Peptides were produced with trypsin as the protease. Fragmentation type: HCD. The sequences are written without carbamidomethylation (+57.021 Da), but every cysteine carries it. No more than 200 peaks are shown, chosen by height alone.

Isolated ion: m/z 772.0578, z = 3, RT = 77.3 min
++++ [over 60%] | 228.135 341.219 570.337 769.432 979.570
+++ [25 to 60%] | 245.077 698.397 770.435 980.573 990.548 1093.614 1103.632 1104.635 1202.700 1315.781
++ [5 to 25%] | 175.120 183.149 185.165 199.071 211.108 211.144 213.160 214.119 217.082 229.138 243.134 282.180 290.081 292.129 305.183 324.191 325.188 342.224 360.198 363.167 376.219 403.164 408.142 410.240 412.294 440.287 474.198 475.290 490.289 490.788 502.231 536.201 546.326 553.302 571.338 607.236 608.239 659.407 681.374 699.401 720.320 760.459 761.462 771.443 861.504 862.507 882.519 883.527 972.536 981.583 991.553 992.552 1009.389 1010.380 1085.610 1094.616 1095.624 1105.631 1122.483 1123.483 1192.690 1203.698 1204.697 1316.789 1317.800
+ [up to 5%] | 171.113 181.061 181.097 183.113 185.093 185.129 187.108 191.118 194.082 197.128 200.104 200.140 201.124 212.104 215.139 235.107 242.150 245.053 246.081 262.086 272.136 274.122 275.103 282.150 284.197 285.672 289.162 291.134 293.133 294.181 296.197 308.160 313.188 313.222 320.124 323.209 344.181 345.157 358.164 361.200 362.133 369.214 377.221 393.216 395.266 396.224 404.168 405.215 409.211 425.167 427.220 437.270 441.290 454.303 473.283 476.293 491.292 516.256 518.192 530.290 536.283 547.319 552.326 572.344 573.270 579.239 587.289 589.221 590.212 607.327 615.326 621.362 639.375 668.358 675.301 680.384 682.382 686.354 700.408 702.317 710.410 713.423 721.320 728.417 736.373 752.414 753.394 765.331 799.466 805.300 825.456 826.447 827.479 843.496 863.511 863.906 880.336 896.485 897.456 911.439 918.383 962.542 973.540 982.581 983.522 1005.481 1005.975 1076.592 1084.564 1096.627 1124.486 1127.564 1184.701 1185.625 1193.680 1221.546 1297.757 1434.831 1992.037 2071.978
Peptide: DEYQALCELVNPIAQPLANR
Match probability: 0.99
Modified residues: only the fixed ones | Error: +4.0 ppm | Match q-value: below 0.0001 | Stretches of unproven order: D1-E2, C7-E8
Peak assignments: 175.120 y1, 289.162 y2, 360.198 y3, 473.283 y4, 570.337 y5, 285.672 y5²⁺, 698.397 y6, 769.432 y7, 882.519 y8, 979.570 y9, 490.289 y9²⁺, 1093.614 y10, 1192.690 y11, 245.077 b2, 408.142 b3, 536.201 b4, 607.236 b5, 720.320 b6, 1009.389 b8, 1122.483 b9, 1221.546 b10, 272.136 y2-NH3, 681.374 y6-NH3, 752.414 y7-NH3, 962.542 y9-NH3, 1076.592 y10-NH3, 518.192 b4-H2O, 589.221 b5-H2O, 590.212 b5-NH3, 702.317 b6-H2O, 217.082 a2, 579.239 a5, 282.180 int. PIA, 313.188 int. QAL, 325.188 int. NPI, 345.157 int. ALC, 363.167 int. YQA, 396.224 int. NPIA, 403.164 int. LCE, 410.240 int. PIAQ, 502.231 int. CELV, 246.081 b2 M+1, 361.200 y3 M+1, 404.168 int. LCE M+1, 490.788 y9²⁺ M+1, 491.292 y9²⁺ M+2, 571.338 y5 M+1, 572.344 y5 M+2, 608.239 b5 M+1, 682.382 y6-NH3 M+1, 699.401 y6 M+1, 700.408 y6 M+2, 721.320 b6 M+1, 770.435 y7 M+1, 771.443 y7 M+2, 883.527 y8 M+1, 980.573 y9 M+1, 981.583 y9 M+2, 982.581 y9 M+3, 1094.616 y10 M+1, 1095.624 y10 M+2, 1096.627 y10 M+3, 1123.483 b9 M+1, 1124.486 b9 M+2
Apparently also in the isolation window: VQLVIETTLAVAGTK (2+), giving 228.135 b2, 305.183 y3, 341.219 b3, 376.219 y4, 440.287 b4, 475.290 y5, 546.326 y6, 659.407 y7, 760.459 y8, 861.504 y9, 990.548 y10, 1103.632 y11, 1202.700 y12, 1315.781 y13